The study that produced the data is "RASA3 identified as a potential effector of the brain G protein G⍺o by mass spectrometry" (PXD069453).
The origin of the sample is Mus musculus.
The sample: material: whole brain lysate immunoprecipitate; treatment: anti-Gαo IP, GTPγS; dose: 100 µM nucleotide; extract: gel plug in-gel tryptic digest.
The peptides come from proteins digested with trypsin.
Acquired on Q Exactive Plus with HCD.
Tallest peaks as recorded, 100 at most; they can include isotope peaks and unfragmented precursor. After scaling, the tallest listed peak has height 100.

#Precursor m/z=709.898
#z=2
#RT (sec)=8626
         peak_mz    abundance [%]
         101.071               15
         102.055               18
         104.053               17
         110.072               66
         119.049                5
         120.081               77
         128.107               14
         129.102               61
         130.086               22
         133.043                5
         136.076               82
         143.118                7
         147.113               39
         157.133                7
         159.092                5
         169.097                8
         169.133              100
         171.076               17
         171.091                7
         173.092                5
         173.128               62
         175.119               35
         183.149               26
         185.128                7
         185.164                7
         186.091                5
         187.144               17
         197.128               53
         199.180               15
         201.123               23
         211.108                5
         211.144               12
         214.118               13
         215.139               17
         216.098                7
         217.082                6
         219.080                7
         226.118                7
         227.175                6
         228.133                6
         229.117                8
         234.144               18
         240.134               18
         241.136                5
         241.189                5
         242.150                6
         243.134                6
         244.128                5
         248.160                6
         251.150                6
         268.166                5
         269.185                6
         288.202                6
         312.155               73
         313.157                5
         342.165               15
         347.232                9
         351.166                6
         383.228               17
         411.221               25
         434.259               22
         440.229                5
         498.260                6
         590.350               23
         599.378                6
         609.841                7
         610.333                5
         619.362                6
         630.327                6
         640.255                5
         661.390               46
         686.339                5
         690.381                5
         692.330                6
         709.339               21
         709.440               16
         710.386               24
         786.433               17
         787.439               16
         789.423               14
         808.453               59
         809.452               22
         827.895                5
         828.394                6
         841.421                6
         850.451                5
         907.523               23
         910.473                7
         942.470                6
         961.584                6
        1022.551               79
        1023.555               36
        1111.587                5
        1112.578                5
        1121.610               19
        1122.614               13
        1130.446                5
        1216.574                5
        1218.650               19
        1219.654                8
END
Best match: SLPVDVFAGVSLSK (very high)
Theoretical neutral mass: 1417.7817 Da
Taxon: Mus musculus
Matched peaks:
mz,ion
120.081,immonium F
129.102,y1-18
130.086,y1-17
147.113,y1
173.128,a2
201.123,b2
226.118,internal-GVS-18
228.133,internal-AGV
234.144,y2
244.128,internal-GVS
312.155,internal-PVD
313.157,internal-PVD M+1
347.232,y3
411.221,internal-PVDV
434.259,y4
590.350,y6
609.841,y12^2+
661.390,y7
808.453,y8
809.452,y8 M+1
907.523,y9
1022.551,y10
1023.555,y10 M+1
1121.610,y11
1122.614,y11 M+1